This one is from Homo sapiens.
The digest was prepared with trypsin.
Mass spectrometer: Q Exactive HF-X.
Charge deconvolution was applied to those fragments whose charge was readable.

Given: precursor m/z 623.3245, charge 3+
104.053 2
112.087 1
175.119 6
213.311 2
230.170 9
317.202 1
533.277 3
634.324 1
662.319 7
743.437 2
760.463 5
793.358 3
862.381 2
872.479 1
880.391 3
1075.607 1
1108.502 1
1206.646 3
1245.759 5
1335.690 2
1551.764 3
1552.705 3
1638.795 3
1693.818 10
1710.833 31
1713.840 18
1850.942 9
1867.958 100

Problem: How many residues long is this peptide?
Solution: Its length is 12 residues.

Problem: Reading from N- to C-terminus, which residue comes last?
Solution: It is arginine (R).

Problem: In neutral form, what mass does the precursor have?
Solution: Evaluating 3 × (m/z − 1.00728) gives 1866.952 Da.

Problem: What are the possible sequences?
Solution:
1) (tmt)-SSEEMSVENK(tmt)NR - very high

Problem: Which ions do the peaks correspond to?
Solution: parent = 1867.958, cleaved tag = 230.170, b4 = 662.319, y1 = 175.119, y4 = 760.463, y8 = 1206.646, b6 = 880.391, b3 = 533.277, b5 = 793.358, y11 = 1551.764, y9 = 1335.690, immonium M = 104.053, y4-NH3 = 743.437, b6-H2O = 862.381, immonium R-NH3 = 112.087, y7 = 1075.607, y5-NH3 = 872.479, b1 = 317.202, a4 = 634.324, b8 = 1108.502

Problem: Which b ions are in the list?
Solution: b1, b3, b4, b5, b6 and b8.

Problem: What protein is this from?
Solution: Serine/threonine-protein phosphatase 4 regulatory subunit 1 (PPP4R1, Q8TF05), residues 338 to 349.

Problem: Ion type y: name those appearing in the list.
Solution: y1, y4, y7, y8, y9 and y11.

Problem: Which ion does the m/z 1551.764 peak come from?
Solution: The ion at m/z 1551.764 is y11, corresponding to the last 11 residues (SEEMSVENKNR), charge 1+.